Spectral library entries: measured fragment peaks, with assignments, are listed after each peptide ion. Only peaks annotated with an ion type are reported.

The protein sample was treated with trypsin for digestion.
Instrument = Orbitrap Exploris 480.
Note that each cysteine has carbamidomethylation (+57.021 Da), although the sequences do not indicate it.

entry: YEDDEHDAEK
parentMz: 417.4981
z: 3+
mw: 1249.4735
mz: [110.0712,129.1021,130.0862,136.0755,147.1127,203.0661,217.0819,227.0669,231.0620,245.0768,249.0981,253.0936,258.1454,265.1186,267.1087,276.1553,293.1128,347.1925,364.1253,382.1348,453.1717,462.2191,470.6861,497.1613,599.2761,710.3075,728.3189,843.3438,958.3721,1069.4056,1087.4133]
intensity: [102,194,150,999,168,15,28,33,23,19,22,41,34,133,24,23,20,65,30,22,52,124,15,48,178,131,62,127,183,251,43]
assignment: ["immonium H","y1-H2O","y1-NH3","immonium Y","y1","internal DD-CO","internal ED-CO","internal ED-H2O","internal DD","internal ED","internal EH-H2O","internal HD","y2-H2O","a2","internal EH","y2","b2","y3","internal DEH-H2O","internal DEH","internal EHDA","y4","y8-H2O++","internal DDEH","y5","y6-H2O","y6","y7","y8","y9-H2O","y9"]
Match probability: 99%